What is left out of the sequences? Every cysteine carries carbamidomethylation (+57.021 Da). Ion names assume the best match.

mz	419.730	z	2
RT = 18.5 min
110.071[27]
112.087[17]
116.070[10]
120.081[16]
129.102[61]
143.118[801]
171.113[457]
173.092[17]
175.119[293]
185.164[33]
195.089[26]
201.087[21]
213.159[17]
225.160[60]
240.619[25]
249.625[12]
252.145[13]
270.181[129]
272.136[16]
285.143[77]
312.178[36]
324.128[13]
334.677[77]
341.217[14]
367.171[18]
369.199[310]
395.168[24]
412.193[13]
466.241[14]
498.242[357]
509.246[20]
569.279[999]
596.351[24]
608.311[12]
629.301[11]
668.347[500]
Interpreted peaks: 175.12: y1, 312.18: y2, 369.20: y3, 498.24: y4, 249.63: y4(2+), 569.28: y5, 285.14: y5(2+), 668.35: y6, 334.68: y6(2+), 171.11: b2, 270.18: b3, 341.22: b4, 240.62: y4-H2O(2+), 143.12: a2, 173.09: internal-AE-CO, 185.16: internal-LV-CO, 195.09: internal-GH, 201.09: internal-AE, 213.16: internal-LV, 324.13: internal-EGH, 395.17: internal-AEGH, 110.07: imm. H, 112.09: imm. R-NH3
Peptide: GLVAEGHR
Confidence in the match: 0.99
Mods: none | Chemical formula: C35H59N13O11 | Theoretical neutral mass: 837.4457 Da | Backbone bonds with an ion: 6 of 7 | Protein match: Vinculin (VCL, P18206) | Protein positions: 521-528 | Precursor neutral mass: 837.445 Da

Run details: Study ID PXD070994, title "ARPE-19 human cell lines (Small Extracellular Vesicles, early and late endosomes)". This one is from Homo sapiens. The study asks how LAMP2A, whose levels decline with aging, affects endosomal maturation, the protein content of endosomes and the exosome pathway in retinal pigment epithelial cells. Wild-type and knockout ARPE-19 cells were compared by label-free proteomics of small extracellular vesicles, early endosomes and late endosomes. The sample: strain: ARPE-19; material: small extracellular vesicles. Protein cleavage by trypsin. Mass spectrometer: Q Exactive HF.